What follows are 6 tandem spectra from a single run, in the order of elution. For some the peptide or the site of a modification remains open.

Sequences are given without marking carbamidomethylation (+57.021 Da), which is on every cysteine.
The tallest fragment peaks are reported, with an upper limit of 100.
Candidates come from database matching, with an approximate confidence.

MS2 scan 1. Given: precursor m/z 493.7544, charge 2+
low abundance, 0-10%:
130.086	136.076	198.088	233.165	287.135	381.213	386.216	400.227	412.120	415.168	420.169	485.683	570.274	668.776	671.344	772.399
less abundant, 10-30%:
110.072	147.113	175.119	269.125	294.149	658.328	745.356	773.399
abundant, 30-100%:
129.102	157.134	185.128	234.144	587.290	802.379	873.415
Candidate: IAGSAPGNGSR [0.98]
Residues whose order the peaks leave open: P6-S10
Marked peaks: 175.119 -> y1, 587.290 -> y6, 294.149 -> y6^2, 658.328 -> y7, 745.356 -> y8, 802.379 -> y9, 873.415 -> y10, 185.128 -> b2, 157.134 -> a2, 269.125 -> PGN internal, 287.135 -> AGSA internal

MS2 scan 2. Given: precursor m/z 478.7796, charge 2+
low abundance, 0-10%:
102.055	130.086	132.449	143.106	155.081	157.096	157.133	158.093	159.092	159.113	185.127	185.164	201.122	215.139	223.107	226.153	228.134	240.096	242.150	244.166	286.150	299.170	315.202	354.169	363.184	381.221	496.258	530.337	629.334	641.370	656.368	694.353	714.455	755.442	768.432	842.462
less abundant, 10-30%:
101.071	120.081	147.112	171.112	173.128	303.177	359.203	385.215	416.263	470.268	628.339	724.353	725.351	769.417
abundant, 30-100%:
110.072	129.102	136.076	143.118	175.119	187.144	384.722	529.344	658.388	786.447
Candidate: AVQELLQR [0.95]
Residues whose order the peaks leave open: A1-V2
Marked peaks: 175.119 -> y1, 303.177 -> y2, 416.263 -> y3, 529.344 -> y4, 658.388 -> y5, 786.447 -> y6, 171.112 -> b2, 299.170 -> b3, 158.093 -> y1-NH3, 286.150 -> y2-NH3, 641.370 -> y5-NH3, 768.432 -> y6-H2O, 769.417 -> y6-NH3, 384.722 -> y6-H2O^2, 385.215 -> y6-NH3^2, 143.118 -> a2, 470.268 -> parent-NH3^2, 228.134 -> VQ internal, 242.150 -> LQ internal, 101.071 -> imm(Q), 102.055 -> imm(E)

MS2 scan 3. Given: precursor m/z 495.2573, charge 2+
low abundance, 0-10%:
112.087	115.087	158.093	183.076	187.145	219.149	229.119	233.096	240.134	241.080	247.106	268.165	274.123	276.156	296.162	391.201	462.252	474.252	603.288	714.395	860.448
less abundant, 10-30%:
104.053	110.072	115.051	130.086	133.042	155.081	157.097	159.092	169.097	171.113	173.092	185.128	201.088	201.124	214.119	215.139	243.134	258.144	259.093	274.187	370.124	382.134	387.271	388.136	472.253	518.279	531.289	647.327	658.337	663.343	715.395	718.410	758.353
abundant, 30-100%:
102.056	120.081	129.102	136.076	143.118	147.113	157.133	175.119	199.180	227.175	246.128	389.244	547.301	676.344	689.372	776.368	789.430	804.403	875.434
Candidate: EALECLVR [0.98]
Residues whose order the peaks leave open: E1-A2
Marked peaks: 175.119 -> y1, 274.187 -> y2, 387.271 -> y3, 547.301 -> y4, 676.344 -> y5, 789.430 -> y6, 201.088 -> b2, 158.093 -> y1-NH3, 658.337 -> y5-H2O, 183.076 -> b2-H2O, 296.162 -> b3-H2O, 102.056 -> a1, 173.092 -> a2, 112.087 -> imm(R-NH3), 133.042 -> imm(C(cam))

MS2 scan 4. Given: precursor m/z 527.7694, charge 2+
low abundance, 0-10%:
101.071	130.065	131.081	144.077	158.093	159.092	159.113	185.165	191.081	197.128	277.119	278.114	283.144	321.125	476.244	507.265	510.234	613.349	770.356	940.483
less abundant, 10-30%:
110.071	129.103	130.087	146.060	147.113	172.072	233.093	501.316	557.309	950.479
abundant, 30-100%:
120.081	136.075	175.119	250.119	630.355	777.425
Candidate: NYFENLVR [0.90]
Residues whose order the peaks leave open: N5-V7
Marked peaks: 175.119 -> y1, 501.316 -> y4, 630.355 -> y5, 777.425 -> y6, 940.483 -> y7, 278.114 -> b2, 158.093 -> y1-NH3, 250.119 -> a2, 277.119 -> FE internal, 120.081 -> imm(F), 136.075 -> imm(Y)

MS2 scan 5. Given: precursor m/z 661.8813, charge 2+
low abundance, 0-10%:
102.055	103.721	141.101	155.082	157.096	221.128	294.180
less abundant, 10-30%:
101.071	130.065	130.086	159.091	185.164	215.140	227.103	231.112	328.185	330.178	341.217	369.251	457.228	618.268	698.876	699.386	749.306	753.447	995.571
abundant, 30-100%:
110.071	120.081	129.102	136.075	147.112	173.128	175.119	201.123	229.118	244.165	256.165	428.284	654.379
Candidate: DLVEIVPEPIAK [0.98]
Residues whose order the peaks leave open: D1-L2, P7-E8, P9-A11
Marked peaks: 147.112 -> y1, 428.284 -> y4, 654.379 -> y6, 753.447 -> y7, 995.571 -> y9, 229.118 -> b2, 328.185 -> b3, 457.228 -> b4, 129.102 -> y1-H2O, 130.086 -> y1-NH3, 201.123 -> a2, 102.055 -> imm(E)

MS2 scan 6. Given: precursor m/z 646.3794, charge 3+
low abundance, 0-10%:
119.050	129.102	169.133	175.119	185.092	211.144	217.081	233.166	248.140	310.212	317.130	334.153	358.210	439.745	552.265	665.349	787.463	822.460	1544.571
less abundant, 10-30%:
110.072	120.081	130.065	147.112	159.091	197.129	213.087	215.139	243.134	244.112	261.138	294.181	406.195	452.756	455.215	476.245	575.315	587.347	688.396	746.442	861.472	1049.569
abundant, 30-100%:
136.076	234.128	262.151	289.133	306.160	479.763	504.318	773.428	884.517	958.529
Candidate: none found

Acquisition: Enzymatic digestion was performed using trypsin. Acquisition was done on Q Exactive.